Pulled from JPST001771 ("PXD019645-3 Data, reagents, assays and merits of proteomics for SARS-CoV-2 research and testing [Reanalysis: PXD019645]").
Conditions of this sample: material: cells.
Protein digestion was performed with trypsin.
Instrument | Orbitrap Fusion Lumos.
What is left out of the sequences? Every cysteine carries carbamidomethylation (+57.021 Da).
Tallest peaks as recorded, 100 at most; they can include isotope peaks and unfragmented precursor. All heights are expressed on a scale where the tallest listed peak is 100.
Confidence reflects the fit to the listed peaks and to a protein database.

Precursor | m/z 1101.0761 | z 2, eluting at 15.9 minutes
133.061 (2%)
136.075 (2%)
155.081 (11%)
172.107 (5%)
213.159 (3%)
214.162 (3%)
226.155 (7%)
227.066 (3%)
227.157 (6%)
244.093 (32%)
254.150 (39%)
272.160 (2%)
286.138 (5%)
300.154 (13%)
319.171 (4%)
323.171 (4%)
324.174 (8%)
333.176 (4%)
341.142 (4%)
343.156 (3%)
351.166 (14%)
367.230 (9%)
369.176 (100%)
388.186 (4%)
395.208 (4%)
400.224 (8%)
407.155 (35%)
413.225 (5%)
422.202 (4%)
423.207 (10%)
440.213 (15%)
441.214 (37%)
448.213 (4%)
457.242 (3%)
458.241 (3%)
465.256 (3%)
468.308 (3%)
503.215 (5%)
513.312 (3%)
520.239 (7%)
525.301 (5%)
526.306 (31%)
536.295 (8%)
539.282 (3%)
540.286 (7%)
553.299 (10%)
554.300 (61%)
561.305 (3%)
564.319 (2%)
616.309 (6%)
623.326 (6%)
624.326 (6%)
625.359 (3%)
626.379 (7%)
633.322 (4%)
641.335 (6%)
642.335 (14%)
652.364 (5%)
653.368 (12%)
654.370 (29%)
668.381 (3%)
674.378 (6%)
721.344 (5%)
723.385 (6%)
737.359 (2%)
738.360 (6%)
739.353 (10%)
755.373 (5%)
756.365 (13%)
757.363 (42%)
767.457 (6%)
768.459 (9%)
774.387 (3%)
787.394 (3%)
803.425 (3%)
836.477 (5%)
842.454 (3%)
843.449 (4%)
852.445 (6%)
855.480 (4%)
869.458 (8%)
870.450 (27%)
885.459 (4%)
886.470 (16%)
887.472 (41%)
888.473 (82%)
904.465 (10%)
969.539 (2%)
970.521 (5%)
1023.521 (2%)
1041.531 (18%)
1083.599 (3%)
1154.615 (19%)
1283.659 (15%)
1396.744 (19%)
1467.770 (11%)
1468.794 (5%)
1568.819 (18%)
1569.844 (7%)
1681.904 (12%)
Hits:
* DQYLLTALELHTELLESGR | confident
Error: +0.0 ppm | Share of listed intensity explained: 24% | Residues whose order the peaks leave open: D1-Q2, S17-R19
Explained peaks: 136.075 [imm. Y], 227.066 [b2-17], 244.093 [b2], 319.171 [y3], 407.155 [b3], 448.213 [y4], 503.215 [b4-17], 520.239 [b4], 561.305 [y5], 633.322 [b5], 642.335 [y11(2+)], 674.378 [y6], 755.373 [b13-18(2+)], 787.394 [b7-18], 803.425 [y7], 886.470 [y8-18], 904.465 [y8], 970.521 [y17-18(2+)], 1023.521 [y9-18], 1041.531 [y9], 1154.615 [y10], 1283.659 [y11], 1396.744 [y12], 1467.770 [y13], 1568.819 [y14], 1681.904 [y15]